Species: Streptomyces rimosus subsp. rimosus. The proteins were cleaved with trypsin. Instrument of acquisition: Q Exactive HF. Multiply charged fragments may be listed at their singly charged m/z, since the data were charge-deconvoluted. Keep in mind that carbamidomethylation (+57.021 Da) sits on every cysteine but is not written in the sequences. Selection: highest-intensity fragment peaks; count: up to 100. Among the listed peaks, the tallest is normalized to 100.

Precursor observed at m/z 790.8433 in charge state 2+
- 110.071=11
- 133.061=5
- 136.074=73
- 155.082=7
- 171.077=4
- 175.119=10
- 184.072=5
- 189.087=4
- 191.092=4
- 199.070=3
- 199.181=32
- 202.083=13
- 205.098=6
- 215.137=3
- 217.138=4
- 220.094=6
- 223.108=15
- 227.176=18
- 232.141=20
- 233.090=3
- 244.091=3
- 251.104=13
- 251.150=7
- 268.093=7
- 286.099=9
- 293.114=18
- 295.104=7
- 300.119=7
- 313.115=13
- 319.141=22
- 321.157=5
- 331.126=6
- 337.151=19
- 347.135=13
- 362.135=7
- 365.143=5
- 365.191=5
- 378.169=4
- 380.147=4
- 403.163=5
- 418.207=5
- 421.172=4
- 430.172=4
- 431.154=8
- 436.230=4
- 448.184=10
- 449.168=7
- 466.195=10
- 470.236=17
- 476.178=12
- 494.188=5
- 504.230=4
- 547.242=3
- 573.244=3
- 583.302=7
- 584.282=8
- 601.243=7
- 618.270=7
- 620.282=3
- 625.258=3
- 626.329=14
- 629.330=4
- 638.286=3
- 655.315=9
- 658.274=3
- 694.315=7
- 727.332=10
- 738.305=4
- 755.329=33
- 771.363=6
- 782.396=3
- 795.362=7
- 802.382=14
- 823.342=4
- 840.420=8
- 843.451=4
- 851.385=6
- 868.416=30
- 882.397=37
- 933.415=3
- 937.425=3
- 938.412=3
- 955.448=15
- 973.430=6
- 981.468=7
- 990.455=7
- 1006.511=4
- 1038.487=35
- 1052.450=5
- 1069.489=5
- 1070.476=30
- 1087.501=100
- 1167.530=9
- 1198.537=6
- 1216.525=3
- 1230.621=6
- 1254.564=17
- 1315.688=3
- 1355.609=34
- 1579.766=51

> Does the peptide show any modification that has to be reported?
The answer is no.

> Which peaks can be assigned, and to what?
133.061 is y1, 220.094 is y2, 470.236 is y4, 584.282 is y5, 655.315 is y6, 802.382 is y7, 933.415 is y8, 990.455 is y9, 1087.501 is y10, 1216.525 is y11, 202.083 is b3, 365.143 is b4, 494.188 is b5, 638.286 is y6-NH3, 973.430 is y9-NH3, 1069.489 is y10-H2O, 1070.476 is y10-NH3, 1198.537 is y11-H2O, 184.072 is b3-H2O, 347.135 is b4-H2O, 476.178 is b5-H2O, 337.151 is a4, 466.195 is a5, 362.135 is int(SYE-H2O), 365.191 is int(NHL), 380.147 is int(SYE), 436.230 is int(ANHL), 504.230 is int(PGMFA), 618.270 is int(PGMFAN), 110.071 is imm H, 136.074 is imm Y

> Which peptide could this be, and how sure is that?
1. GGSYEPGMFANHLSN, 99%

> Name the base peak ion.
What appears at m/z 1087.501 is y10, namely the last 10 residues (PGMFANHLSN), charge 1+.

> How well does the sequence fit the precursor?
theoretical_mz=790.8435; error=-0.3 ppm.

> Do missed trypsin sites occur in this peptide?
It has none.